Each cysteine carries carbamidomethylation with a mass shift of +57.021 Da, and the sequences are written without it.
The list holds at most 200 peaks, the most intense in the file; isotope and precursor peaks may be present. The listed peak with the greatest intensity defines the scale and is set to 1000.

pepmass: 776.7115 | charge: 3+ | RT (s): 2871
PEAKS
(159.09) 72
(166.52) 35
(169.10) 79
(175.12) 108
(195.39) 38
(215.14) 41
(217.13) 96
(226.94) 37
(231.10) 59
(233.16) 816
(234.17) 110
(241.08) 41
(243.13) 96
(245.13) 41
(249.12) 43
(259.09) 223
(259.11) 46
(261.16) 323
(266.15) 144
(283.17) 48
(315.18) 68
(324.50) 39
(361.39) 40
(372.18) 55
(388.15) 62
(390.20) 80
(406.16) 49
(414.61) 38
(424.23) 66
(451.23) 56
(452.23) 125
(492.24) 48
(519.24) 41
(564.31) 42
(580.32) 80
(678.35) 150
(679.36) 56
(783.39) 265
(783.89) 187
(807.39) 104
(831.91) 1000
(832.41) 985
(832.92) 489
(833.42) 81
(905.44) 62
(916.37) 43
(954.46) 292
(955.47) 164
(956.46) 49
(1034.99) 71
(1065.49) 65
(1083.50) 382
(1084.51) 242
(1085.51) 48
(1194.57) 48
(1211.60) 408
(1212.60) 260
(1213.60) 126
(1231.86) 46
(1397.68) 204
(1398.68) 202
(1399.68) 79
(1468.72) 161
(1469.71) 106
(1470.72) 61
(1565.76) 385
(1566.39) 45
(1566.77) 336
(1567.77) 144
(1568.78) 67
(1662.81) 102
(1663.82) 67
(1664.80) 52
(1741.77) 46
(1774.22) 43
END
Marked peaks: 159.09 [imm. W], 169.10 [PA internal], 175.12 [y1], 215.14 [LE-CO internal], 217.13 [FP-CO internal], 231.10 [EE-CO internal], 233.16 [a2], 234.17 [a2 isotope], 241.08 [EE-H2O internal], 243.13 [LE internal], 245.13 [FP internal], 259.09 [EE internal], 261.16 [b2], 266.15 [PPA internal], 315.18 [WK internal], 372.18 [LEE internal], 388.15 [EEF-H2O internal], 390.20 [b3], 406.16 [EEF internal], 451.23 [y3], 452.23 [PPAW internal], 519.24 [b4], 564.31 [y4], 580.32 [PPAWK internal], 678.35 [y5], 679.36 [y5 isotope], 783.39 [y12 2+], 783.89 [y12 2+ isotope], 807.39 [y6], 831.91 [y13 2+], 832.41 [y13 2+ isotope], 832.92 [y13 2+ 2nd isotope], 833.42 [y13 2+ 3rd isotope], 905.44 [y14 2+], 954.46 [y7], 955.47 [y7 isotope], 1065.49 [y8-H2O], 1083.50 [y8], 1084.51 [y8 isotope], 1085.51 [y8 2nd isotope], 1194.57 [y9-NH3], 1211.60 [y9], 1212.60 [y9 isotope], 1213.60 [y9 2nd isotope], 1397.68 [y10], 1398.68 [y10 isotope], 1399.68 [y10 2nd isotope], 1468.72 [y11], 1469.71 [y11 isotope], 1470.72 [y11 2nd isotope], 1565.76 [y12], 1566.77 [y12 isotope], 1567.77 [y12 2nd isotope], 1568.78 [y12 3rd isotope], 1662.81 [y13], 1663.82 [y13 isotope]
Ranked matches:
#1 FLEEFPPAWKEFENLFER | secure
PTMs: none
Calculated monoisotopic mass: 2327.1263 Da
Precursor error: -5.8 ppm
Share of listed intensity explained: 92%
Cleavages seen: 15 of 17
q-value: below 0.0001
Protein: NADH-quinone oxidoreductase subunit D (nuoD, A5FKI7)
Neutral mass: 2327.113 Da
Residues whose order the peaks leave open: F1-L2, F16-E17

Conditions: The sample analysed here came from Flavobacterium johnsoniae UW101. Sample conditions: strain: UW101; material: soluble fraction; extract: SDS-PAGE gel bands, trypsin digest. The protease used was trypsin. For these measurements the instrument was Orbitrap Fusion Lumos.